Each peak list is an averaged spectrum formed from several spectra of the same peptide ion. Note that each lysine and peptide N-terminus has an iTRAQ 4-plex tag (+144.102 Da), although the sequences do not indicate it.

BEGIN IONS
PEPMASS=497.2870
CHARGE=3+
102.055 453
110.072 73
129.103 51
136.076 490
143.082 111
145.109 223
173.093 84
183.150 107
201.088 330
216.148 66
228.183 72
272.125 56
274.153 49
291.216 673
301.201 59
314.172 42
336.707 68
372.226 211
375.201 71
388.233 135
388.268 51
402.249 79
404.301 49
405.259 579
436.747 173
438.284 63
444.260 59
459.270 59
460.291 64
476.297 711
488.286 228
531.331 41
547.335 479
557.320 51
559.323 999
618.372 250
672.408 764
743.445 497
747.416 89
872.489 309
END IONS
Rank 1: ETLALAEAAANK
Reliability: confident
Lower-ranked matches: nothing close
Modifications: only the fixed ones
Theoretical neutral mass: 1488.8391 Da
Backbone bonds with an ion: 11 of 11
Ions assigned: 102.055: immonium E, 143.082: internal-AA, 145.109: cleaved tag, 173.093: internal-AE-CO, 201.088: internal-AE, 272.125: internal-AEA, 274.153: b1, 291.216: y1, 314.172: internal-LAE, 375.201: b2, 388.233: y2-NH3, 405.259: y2, 459.270: y3-NH3, 460.291: a3, 476.297: y3, 488.286: b3, 531.331: a4, 547.335: y4, 559.323: b4, 618.372: y5, 672.408: b5, 743.445: b6, 747.416: y6, 872.489: b7

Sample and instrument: The biological material was derived from Plasmodium falciparum. Dissociation method: HCD.